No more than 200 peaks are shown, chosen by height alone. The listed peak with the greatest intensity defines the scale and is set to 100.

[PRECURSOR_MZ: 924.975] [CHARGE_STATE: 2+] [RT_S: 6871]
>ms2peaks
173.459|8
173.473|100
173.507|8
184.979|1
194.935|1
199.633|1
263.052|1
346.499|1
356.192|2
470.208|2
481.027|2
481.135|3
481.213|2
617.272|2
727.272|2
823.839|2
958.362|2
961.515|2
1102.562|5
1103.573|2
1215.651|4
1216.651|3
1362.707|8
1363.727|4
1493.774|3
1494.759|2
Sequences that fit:
* LGNAMFIDEQLELLDK (very likely, 90%)
Modifications: none
Monoisotopic mass: 1847.9339 Da
Bond coverage: 4 of 15
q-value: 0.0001
Observed mass: 1847.935 Da
Peak annotations: 1102.56 y9, 1215.65 y10, 1362.71 y11, 1493.77 y12, 356.19 b4, 470.21 b5-17, 617.27 b6-17, 1103.57 y9 iso1, 1216.65 y10 iso1

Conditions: The sample was obtained from Sus scrofa. Enzymatic digestion was performed using trypsin. Spectrometer: Orbitrap Fusion.